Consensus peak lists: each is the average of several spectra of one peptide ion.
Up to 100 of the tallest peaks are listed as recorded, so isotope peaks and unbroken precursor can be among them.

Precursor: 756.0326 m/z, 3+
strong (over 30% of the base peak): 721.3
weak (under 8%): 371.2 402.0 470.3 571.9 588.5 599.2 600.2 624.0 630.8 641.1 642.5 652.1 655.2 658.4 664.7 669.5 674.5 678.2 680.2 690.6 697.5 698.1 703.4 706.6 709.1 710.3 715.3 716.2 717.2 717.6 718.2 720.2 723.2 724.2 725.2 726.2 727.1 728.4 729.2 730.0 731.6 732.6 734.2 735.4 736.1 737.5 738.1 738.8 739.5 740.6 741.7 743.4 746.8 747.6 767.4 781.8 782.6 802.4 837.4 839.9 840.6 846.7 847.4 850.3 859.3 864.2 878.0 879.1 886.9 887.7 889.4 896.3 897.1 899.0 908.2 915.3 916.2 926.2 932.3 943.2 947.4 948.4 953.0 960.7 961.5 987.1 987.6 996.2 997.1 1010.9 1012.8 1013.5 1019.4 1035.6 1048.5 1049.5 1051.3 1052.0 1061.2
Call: E(-18.01)TSTSSYSNHSLTSTILAQEK (confidence 90%)
Theoretical neutral mass: 2265.0761 Da
Order not shown by the fragments: E1-S6, Y7-S8, H10-Q19, E20-K21
Peaks accounted for: y12++ = 664.7, y13++ = 721.3, y15++ = 846.7, b19++ = 996.2, b7-H2O = 720.2

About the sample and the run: The biological material was derived from Rattus norvegicus. The fragmentation method was CID. Low-resolution MS/MS; allow 0.5 m/z on fragment masses.